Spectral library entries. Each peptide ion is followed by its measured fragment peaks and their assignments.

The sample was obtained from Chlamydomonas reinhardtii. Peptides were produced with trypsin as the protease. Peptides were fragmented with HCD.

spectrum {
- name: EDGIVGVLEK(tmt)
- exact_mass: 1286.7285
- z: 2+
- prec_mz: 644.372
# m/z	norm. int. %	assignment
112.086	3
120.080	5
136.075	6
143.117	17	internal-GI-CO
157.096	7	internal-VG
158.092	4
171.112	6	internal-GI
175.118	22
185.164	3
187.070	3
197.128	4
199.070	4
201.122	3
211.143	3
215.138	4	internal-LE-CO
217.081	3	a2
225.159	6
227.065	35	b2-H2O
229.117	5
230.169	50	tag ion
240.133	3
242.148	3
243.132	4	internal-LE
245.075	10	b2
256.091	17
256.164	5	internal-VGV
258.143	5
270.179	5	internal-GIV
283.102	10
284.086	22	b3-H2O
286.138	15	internal-DGI
302.097	44	b3
313.243	3
327.202	3	internal-GIVG
351.164	26
356.143	8
359.210	7
369.175	39
376.274	79	y1
385.206	3	internal-DGIV
387.185	23	a4
397.170	11	b4-H2O
401.165	5
415.181	7	b4
423.221	3
441.232	3
468.243	4
468.291	3
469.227	5
487.305	7	y2-H2O
505.316	60	y2
519.315	5
543.277	4
570.379	3
587.348	4
618.400	81	y3
635.354	14
657.448	5
717.467	18	y4
756.479	3	y5-H2O
774.488	100	y5
873.556	44	y6
911.498	4
1112.578	4
}
Match confidence: very strong

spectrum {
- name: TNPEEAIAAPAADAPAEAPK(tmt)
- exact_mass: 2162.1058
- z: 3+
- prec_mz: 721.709
# m/z	norm. int. %	assignment
110.071	6
112.087	3
115.086	4
120.081	5
136.075	10
141.102	23
169.096	37
175.118	10
187.070	2
199.107	5
201.086	6
212.102	5
216.097	5	b2
227.102	12
230.169	30	tag ion
237.167	7	y2++
240.133	12	internal-AAP
248.180	3
258.107	3	internal-AAD
272.122	4	internal-AEA
279.096	2
298.138	18	internal-PAE
309.154	3
311.171	3	internal-AAPA
329.192	3
337.148	3
345.195	2
355.160	30	internal-PAAD
356.143	15	internal-PEE
359.211	2
369.175	10	internal-APAE
376.274	31	y1
398.201	2
400.701	2
421.250	4	y6++
426.196	11	internal-PAADA
427.179	17	internal-PEEA
445.259	3
473.326	100	y2
497.234	3
540.265	5	internal-PEEAI
541.223	3
544.363	23	y3
556.365	2
561.269	10
568.334	3
569.255	2
611.301	4	internal-PEEAIA
624.260	3	b6-H2O
642.270	6	b6
655.395	4	y4-H2O
673.405	12	y4
674.363	4
682.339	5
683.364	4
744.443	10	y5
772.364	3
800.397	3
826.392	3	b8
841.495	24	y6
871.432	4
897.427	3	b9
912.530	3	y7
1285.549	4
}
Match confidence: very strong

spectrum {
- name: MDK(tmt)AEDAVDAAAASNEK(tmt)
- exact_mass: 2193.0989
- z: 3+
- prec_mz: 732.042
# m/z	norm. int. %	assignment
110.071	9
136.075	9
143.081	10
143.117	7
159.075	9
171.112	8
173.091	9
173.127	7
175.118	8
185.091	6
187.070	11
201.087	5
212.102	6
213.086	29
230.169	100	tag ion
244.128	11
244.445	8
245.075	5
258.108	8	internal-DAA
286.139	10	internal-DAV
316.112	8	internal-AED
322.150	9
326.169	10
330.267	6
339.165	6
376.273	83	y1
379.202	6
410.201	7
415.717	5
430.220	7
430.247	6
456.241	10
473.229	9
473.289	20
478.726	6
487.305	8	y2-H2O
491.751	6
495.738	11	b7++
505.316	42	y2
527.290	6
604.333	7	b3
604.384	19
619.359	19	y3
631.334	6
665.075	6
673.367	9	internal-DK(tmt)AE
700.378	9
706.390	58	y4
777.425	45	y5
788.397	11
804.408	10	b5
828.438	10
848.464	11	y6
859.432	10
885.450	6
919.429	12	b6
945.755	6
945.900	11
975.491	6
990.469	8	b7
1061.526	7
1071.554	7
1177.703	7
1204.585	6
}
Match confidence: very strong

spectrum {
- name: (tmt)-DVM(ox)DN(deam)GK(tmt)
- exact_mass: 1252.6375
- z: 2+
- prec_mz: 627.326
# m/z	norm. int. %	assignment
112.087	6
114.066	2
115.086	3
116.070	2
120.081	11
143.119	3
144.129	3
145.126	5
146.136	3
147.132	3
158.092	5
175.111	1
175.118	21
175.156	4
188.159	4
229.129	2
230.169	27	tag ion
248.180	3
273.211	4
301.242	1
317.201	4	a1
331.217	5
345.196	24	b1
359.211	3
376.275	5	y1
416.269	23	a2
433.296	49	y2
444.263	7	b2
474.237	9
502.317	4
505.249	9
523.260	7
527.301	5	b3-CH4SO
545.275	7
548.322	17	y3
588.318	4
595.325	100	prec-CH4SO++
616.310	6
618.313	6	prec-H2O++
619.810	5
634.320	1
642.327	17	b4-CH4SO
660.337	6
663.350	4	y4
706.327	3	b4
731.336	7
746.392	7
747.351	1
757.354	29	b5-CH4SO
762.350	4
764.383	4
780.363	3
832.385	2
845.453	5	y6-CH4SO
861.376	7
947.274	4
960.479	4
1015.496	1
1031.518	3
1032.517	16
1035.519	1
1079.487	1
1080.484	5
1096.507	4
}
Match confidence: very strong